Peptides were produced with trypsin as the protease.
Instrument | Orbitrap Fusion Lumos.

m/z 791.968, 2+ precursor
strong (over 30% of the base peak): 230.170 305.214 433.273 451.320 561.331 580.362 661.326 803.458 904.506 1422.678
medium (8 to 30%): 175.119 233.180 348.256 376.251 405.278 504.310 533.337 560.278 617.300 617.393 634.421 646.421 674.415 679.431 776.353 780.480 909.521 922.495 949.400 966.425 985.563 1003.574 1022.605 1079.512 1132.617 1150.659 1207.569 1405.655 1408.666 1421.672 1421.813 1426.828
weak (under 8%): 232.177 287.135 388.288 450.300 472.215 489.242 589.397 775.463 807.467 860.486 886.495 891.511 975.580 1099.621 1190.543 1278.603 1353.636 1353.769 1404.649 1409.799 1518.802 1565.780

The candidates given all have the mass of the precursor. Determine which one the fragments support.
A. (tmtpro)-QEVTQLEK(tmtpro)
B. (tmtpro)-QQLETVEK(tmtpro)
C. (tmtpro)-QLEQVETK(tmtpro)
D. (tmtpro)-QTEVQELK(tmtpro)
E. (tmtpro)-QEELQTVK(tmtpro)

Answer: B

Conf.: 99%
Identified fragments: [(305.21, "cleaved tag"), (405.28, "a1"), (433.27, "b1"), (451.32, "y1"), (533.34, "a2"), (561.33, "b2"), (580.36, "y2"), (646.42, "a3"), (674.42, "b3"), (679.43, "y3"), (775.46, "a4"), (780.48, "y4"), (803.46, "b4"), (886.50, "b5-H2O"), (891.51, "y5-H2O"), (904.51, "b5"), (909.52, "y5"), (975.58, "a6"), (985.56, "b6-H2O"), (1003.57, "b6"), (1022.61, "y6"), (1132.62, "b7"), (1150.66, "y7")]